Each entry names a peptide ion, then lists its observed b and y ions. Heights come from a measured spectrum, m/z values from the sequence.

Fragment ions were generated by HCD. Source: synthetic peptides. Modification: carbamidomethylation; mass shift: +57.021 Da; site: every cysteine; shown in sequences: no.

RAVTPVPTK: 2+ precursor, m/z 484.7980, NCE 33
624.383: 100 b6, 345.213: 55 y3, 147.113: 19 y1, 428.262: 18 b4, 248.160: 16 y2, 822.483: 7 b8,
263.161: 4 b5 2+, 525.314: 3 b5

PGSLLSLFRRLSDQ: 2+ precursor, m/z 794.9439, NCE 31
355.198: 100 b4, 242.114: 77 b3, 468.282: 46 b5, 618.321: 46 y5, 155.081: 38 b2, 746.418: 31 y13 2+,
774.422: 31 y6, 971.567: 31 b9, 717.907: 23 y12 2+, 921.490: 23 y7, 555.314: 15 b6, 561.307: 15 y9 2+,
617.849: 15 y10 2+, 1121.606: 15 y9, 668.398: 8 b7

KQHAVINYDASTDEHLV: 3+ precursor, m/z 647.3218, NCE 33
564.325: 100 b5, 791.452: 74 b7, 535.275: 64 b9 2+, 368.229: 60 y3, 396.230: 58 b7 2+, 800.378: 58 y7,
871.416: 52 y8, 677.409: 50 b6, 465.257: 42 b4, 713.346: 34 y6, 118.086: 32 y1, 986.443: 32 y9,
339.208: 30 b6 2+, 394.220: 30 b3, 282.666: 28 b5 2+, 477.761: 28 b8 2+, 612.299: 26 y5, 497.272: 20 y4,
231.170: 16 y2, 906.432: 16 y16 2+, 233.132: 12 b4 2+, 570.793: 12 b10 2+, 1069.542: 12 b9, 1149.506: 12 y10,
257.161: 10 b2, 954.516: 6 b8

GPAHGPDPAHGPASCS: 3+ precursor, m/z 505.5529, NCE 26
625.289: 100 b14 2+, 469.217: 73 b10 2+, 581.773: 73 b13 2+, 705.304: 49 b15 2+, 106.050: 34 y1, 632.279: 33 b7,
266.081: 21 y2, 363.178: 14 b4, 497.728: 13 b11 2+, 937.427: 9 b10, 420.199: 8 b5, 800.369: 8 b9,
316.643: 7 b7 2+, 994.449: 5 b11, 155.081: 3 b2, 353.113: 3 y3, 442.190: 3 y9 2+, 546.255: 3 b12 2+,
226.119: 2 b3, 400.688: 2 b9 2+, 883.373: 2 y9, 578.224: 1 y6

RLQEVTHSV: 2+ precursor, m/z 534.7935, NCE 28
476.254: 100 b8 2+, 727.410: 99 b6, 432.738: 91 b7 2+, 864.469: 28 b7, 205.118: 27 y2, 342.177: 24 y3,
626.362: 23 b5, 443.225: 13 y4, 527.294: 10 b4, 364.208: 7 b6 2+, 313.685: 5 b5 2+

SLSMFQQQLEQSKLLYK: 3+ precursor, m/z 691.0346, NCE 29
935.990: 100 y15 2+, 826.954: 59 y13 2+, 201.123: 57 b2, 147.113: 36 y1, 892.474: 32 y14 2+, 310.176: 25 y2,
753.420: 20 y12 2+, 288.155: 17 b3, 1008.572: 16 y8, 689.390: 13 y11 2+, 1121.656: 13 y9, 879.530: 12 y7,
751.471: 8 y6, 423.260: 7 y3, 536.344: 6 y4, 664.439: 5 y5, 1377.774: 5 y11

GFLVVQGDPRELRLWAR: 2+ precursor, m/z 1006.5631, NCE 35
598.854: 100 y9 2+, 318.181: 12 b3, 417.250: 7 b4, 175.119: 6 y1, 816.425: 4 b8, 205.097: 3 b2,
516.318: 3 b5, 1196.701: 3 y9, 545.319: 2 y4, 814.505: 2 y6, 432.235: 1 y3, 883.989: 1 b15 2+,
919.507: 1 b16 2+, 943.547: 1 y7, 1069.579: 1 b10

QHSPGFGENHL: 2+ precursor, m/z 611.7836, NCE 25
870.410: 100 y8, 957.442: 68 y9, 266.125: 34 b2, 353.157: 27 b3, 546.236: 22 b10 2+, 773.358: 15 y7,
569.268: 13 y5, 547.754: 9 y10 2+, 269.161: 4 y2, 383.204: 4 y3, 435.709: 4 y8 2+, 479.225: 4 y9 2+,
716.336: 4 y6

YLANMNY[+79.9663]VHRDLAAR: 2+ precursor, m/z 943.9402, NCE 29
430.277: 100 y4, 805.867: 70 y13 2+, 175.119: 46 y1, 770.348: 40 y12 2+, 1457.603: 29 b11, 545.304: 26 y5,
862.409: 24 y14 2+, 277.155: 21 b2, 713.326: 18 y11 2+, 317.193: 17 y3, 838.464: 17 y7, 246.156: 15 y2,
647.806: 12 y10 2+, 937.533: 12 y8, 1342.576: 12 b10, 590.785: 9 y9 2+, 856.884: 9 b14 2+, 950.348: 9 b7,
1294.605: 8 y10, 348.192: 7 b3

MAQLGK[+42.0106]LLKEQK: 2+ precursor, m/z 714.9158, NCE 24
985.604: 100 y8, 613.877: 77 y10 2+, 331.143: 71 b3, 649.396: 46 y11 2+, 1154.660: 46 b10, 532.309: 44 y4,
1098.688: 41 y9, 275.171: 40 y2, 758.477: 34 y6, 404.214: 29 y3, 897.523: 29 b8, 147.113: 26 y1,
1282.719: 26 b11, 645.393: 25 y5, 784.439: 24 b7, 444.228: 21 b4, 671.354: 20 b6, 928.583: 19 y7,
549.848: 13 y9 2+, 577.834: 13 b10 2+, 1025.618: 12 b9, 641.863: 11 b11 2+, 203.085: 9 b2, 1226.747: 9 y10,
501.249: 3 b5, 1297.784: 3 y11, 513.312: 2 b9 2+

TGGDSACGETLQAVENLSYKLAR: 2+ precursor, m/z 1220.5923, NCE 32
1263.706: 100 y11, 1093.600: 87 y9, 1391.764: 76 y12, 1192.668: 66 y10, 737.430: 49 y6, 964.557: 46 y8,
1504.848: 39 y13, 1605.896: 39 y14, 246.156: 29 y2, 487.335: 29 y4, 359.240: 27 y3, 175.119: 26 y1,
1055.533: 25 y19 2+, 650.398: 24 y5, 850.515: 22 y7, 835.289: 20 b9, 1791.960: 20 y16, 936.336: 15 b10,
331.125: 14 b4, 649.225: 14 b7, 489.194: 13 b6, 976.499: 13 y17 2+, 1049.420: 12 b11, 1951.991: 10 y17,
1248.516: 9 b13, 1177.479: 8 b12, 1141.558: 7 y21 2+, 1734.938: 7 y15, 418.157: 6 b5, 896.484: 6 y16 2+,
1347.584: 6 b14, 706.246: 5 b8, 1012.018: 5 y18 2+, 159.076: 3 b2, 216.098: 3 b3, 803.452: 3 y14 2+,
1113.047: 3 y20 2+, 1170.068: 3 y22 2+, 1703.754: 3 b17